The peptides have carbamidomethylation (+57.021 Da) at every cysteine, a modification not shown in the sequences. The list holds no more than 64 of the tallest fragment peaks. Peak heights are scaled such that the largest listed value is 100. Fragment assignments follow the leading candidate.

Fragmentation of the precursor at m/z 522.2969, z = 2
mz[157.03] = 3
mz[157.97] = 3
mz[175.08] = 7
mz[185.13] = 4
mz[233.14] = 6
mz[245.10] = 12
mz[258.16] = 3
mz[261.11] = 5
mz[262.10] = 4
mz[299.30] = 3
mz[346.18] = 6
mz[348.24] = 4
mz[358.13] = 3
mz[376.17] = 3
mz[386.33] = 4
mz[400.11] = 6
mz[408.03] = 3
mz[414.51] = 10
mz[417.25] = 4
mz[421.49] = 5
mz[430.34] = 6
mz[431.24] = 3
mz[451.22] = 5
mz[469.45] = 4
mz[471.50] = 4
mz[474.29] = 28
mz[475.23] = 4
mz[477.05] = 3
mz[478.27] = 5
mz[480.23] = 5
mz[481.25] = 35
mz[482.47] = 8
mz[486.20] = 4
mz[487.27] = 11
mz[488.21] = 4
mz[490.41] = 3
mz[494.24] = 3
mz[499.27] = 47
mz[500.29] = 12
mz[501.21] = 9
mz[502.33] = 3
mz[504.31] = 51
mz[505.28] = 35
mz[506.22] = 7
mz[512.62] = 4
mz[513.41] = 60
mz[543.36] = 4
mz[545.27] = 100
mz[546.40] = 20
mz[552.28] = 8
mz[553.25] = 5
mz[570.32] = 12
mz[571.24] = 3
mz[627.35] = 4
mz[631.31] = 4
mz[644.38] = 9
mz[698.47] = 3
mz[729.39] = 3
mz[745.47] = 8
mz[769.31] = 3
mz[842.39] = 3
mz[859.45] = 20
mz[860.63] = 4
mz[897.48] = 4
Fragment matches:
a2+: 157.03
b2+: 185.13
y2-NH3+: 258.16
b3+: 299.30
y3+: 346.18
y4+: 417.25
y5+: 474.29
y5+ 13C: 475.23
b5-H2O+: 481.25
y10++: 487.27
b5+: 499.27
b5+ 13C: 500.29
p-H2O++: 513.41
y6+: 545.27
y6+ 13C: 546.40
b6-H2O+: 552.28
b6+: 570.32
b6+ 13C: 571.24
y7+: 644.38
b8+: 698.47
y8+: 745.47
y9-NH3+: 842.39
y9+: 859.45
y9+ 13C: 860.63
b10+: 897.48
Leading candidate: AINTVAGAAQK 0.99
Chemical formula: C44H78N14O15
Calculated monoisotopic mass: 1042.5771 Da
Mass error: +2.0 ppm
Intensity explained: 61%
Source protein: Outer membrane beta-barrel domain-containing protein (MXAN_2540, Q1D9B4)
Location: 102-112
Specificity: one end was not made by the enzyme
Order not fixed by the main ion series: A9-Q10

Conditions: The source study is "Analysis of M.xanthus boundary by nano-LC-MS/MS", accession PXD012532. Species sampled: Myxococcus xanthus DK 1622. Experimental condition: strain: DK1622; material: colony cells from interaction zone; medium: CTT agar (1.5%); pairing: wild type with wild type (non-boundary); genotype: wild type. Cleavage enzyme: trypsin. Measured on LTQ Orbitrap Velos (CID). Low-resolution MS/MS; allow 0.5 m/z on fragment masses.